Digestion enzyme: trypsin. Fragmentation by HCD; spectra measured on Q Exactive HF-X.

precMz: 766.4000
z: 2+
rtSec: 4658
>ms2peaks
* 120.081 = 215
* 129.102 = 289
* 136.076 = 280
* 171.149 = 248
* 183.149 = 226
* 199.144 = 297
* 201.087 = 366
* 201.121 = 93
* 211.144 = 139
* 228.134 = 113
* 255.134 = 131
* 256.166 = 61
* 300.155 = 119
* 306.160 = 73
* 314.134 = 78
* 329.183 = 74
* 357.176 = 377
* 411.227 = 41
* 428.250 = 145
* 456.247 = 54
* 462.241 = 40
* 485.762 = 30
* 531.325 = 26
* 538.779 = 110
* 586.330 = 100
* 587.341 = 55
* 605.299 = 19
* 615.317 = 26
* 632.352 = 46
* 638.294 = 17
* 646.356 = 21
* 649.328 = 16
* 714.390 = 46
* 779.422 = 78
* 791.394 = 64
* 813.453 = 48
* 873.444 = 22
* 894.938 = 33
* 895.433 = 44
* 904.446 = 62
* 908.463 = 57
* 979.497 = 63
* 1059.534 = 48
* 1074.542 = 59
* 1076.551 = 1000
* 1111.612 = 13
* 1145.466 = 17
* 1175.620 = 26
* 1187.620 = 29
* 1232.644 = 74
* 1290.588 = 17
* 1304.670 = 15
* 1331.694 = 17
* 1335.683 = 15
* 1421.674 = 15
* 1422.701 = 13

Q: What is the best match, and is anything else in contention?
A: AEVGVPAEFGIWTR (confidence 0.99)

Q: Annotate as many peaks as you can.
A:
462.241	y3
632.352	y5
779.422	y6
908.463	y7
979.497	y8
1076.551	y9
538.779	y9++
1175.620	y10
1232.644	y11
201.087	b2
300.155	b3
357.176	b4
456.247	b5
1059.534	y9-NH3
329.183	a4
428.250	a5
256.166	int(VGV)
615.317	int(PAEFGI)
120.081	imm F
Likely co-fragmented peptide: VVVPIYCTSFLAVEEDKQQK/3 at m/z 766.07, with b2 199.144, y4 531.325, y5 646.356, y9 1074.542, y10 1187.620